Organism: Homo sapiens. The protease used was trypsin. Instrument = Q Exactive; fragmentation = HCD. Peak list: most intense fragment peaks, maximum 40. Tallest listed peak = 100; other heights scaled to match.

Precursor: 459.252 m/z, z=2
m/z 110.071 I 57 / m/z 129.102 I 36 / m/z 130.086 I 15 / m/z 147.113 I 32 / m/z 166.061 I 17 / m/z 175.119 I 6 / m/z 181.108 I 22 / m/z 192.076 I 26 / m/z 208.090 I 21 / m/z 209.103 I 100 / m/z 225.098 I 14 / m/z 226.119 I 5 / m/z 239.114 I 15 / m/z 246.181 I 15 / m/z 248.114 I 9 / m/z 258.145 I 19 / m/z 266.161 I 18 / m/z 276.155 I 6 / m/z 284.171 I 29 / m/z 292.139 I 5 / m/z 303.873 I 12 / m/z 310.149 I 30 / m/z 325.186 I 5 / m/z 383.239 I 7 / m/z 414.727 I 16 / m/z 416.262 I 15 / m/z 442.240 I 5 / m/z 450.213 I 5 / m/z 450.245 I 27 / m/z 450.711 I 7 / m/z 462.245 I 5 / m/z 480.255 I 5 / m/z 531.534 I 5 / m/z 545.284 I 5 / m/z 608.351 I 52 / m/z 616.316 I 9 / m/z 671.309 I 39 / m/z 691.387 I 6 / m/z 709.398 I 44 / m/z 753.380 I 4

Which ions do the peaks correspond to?
immonium H = 110.071 | y1-H2O+ = 129.102 | y1-NH3+ = 130.086 | y1+ = 147.113 | a2+ = 181.108 | b2+ = 209.103 | internal-PQ = 226.119 | internal-HT = 239.114 | y2-H2O+ = 266.161 | y2+ = 284.171 | b3-H2O+ = 292.139 | b3+ = 310.149 | internal-PQV = 325.186 | y3+ = 383.239 | y7-H2O++ = 414.727 | precursor-H2O++ = 450.245 | internal-PQVH = 462.245 | y5+ = 608.351 | b6-H2O+ = 616.316 | y6-H2O+ = 691.387 | y6+ = 709.398 | b7-H2O+ = 753.380

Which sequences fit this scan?
AHTPQVHK - firm